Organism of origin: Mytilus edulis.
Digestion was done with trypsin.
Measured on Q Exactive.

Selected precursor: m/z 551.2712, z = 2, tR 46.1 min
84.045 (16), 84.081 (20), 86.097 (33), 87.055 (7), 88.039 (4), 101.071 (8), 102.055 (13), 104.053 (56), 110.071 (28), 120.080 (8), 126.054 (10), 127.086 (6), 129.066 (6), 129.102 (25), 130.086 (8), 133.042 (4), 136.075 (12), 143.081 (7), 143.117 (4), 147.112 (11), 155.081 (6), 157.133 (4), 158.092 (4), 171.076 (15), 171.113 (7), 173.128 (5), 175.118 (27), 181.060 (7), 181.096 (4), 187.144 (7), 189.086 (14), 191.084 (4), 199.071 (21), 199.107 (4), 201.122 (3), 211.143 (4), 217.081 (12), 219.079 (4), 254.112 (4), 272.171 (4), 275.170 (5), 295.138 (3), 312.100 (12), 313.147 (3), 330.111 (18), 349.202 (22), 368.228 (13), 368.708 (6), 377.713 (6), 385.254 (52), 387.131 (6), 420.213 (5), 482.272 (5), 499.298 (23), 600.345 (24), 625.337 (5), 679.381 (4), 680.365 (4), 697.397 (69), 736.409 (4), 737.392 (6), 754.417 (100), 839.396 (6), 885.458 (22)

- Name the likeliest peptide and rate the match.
  ESMGPTNPIR
Certainty: 0.99

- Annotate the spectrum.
  175.118 y1, 385.254 y3, 499.298 y4, 600.345 y5, 697.397 y6, 349.202 y6++, 754.417 y7, 377.713 y7++, 885.458 y8, 217.081 b2, 158.092 y1-NH3, 368.228 y3-NH3, 482.272 y4-NH3, 679.381 y6-H2O, 680.365 y6-NH3, 736.409 y7-H2O, 737.392 y7-NH3, 368.708 y7-H2O++, 199.071 b2-H2O, 330.111 b3-H2O, 387.131 b4-H2O, 102.055 a1, 189.086 a2, 127.086 internal GP-CO, 155.081 internal GP, 171.113 internal PT-CO, 181.096 internal PT-H2O, 191.084 internal SM-CO, 199.107 internal PT, 211.143 internal PI, 219.079 internal SM, 295.138 internal PTN-H2O, 313.147 internal PTN, 84.045 imm. E-H2O, 86.097 imm. L/I, 87.055 imm. N, 104.053 imm. M

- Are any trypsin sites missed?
  There are none.